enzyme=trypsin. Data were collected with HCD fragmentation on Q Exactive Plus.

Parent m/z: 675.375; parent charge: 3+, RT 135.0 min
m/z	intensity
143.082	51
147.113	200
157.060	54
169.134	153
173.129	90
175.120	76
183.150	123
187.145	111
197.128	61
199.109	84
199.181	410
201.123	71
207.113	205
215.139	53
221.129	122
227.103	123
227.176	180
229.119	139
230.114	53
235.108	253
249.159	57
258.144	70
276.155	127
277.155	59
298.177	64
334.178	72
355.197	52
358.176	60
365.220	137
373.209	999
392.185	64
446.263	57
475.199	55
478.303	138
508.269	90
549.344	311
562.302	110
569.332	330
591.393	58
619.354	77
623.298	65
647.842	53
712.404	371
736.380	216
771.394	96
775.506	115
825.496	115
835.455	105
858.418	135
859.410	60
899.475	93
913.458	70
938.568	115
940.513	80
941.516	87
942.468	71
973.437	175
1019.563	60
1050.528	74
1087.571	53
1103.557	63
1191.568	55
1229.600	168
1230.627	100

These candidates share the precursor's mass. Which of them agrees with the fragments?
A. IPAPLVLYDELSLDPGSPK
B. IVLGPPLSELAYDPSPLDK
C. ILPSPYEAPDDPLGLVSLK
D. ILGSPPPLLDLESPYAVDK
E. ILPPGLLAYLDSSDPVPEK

Answer: E

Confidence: 0.99
Fragment ions: 373.209 = y(3), 199.181 = a(2), 569.332 = y(5), 549.344 = PPGLLA internal, 235.108 = AY internal, 207.113 = AY-CO internal, 147.113 = y(1), 227.176 = b(2), 973.437 = y(9), 169.134 = PV-CO internal, 229.119 = LD internal, 478.303 = b(5), 365.220 = LPPG internal, 858.418 = y(8), 276.155 = y(2), 227.103 = PE internal, 775.506 = b(8), 938.568 = b(9), 771.394 = y(7), 899.475 = y(17)++, 199.109 = PE-CO internal, 201.123 = LD-CO internal, 258.144 = y(2)-H2O, 392.185 = YLD internal, 197.128 = PV internal, 277.155 = YL internal, 591.393 = b(6), 249.159 = YL-CO internal, 355.197 = y(3)-H2O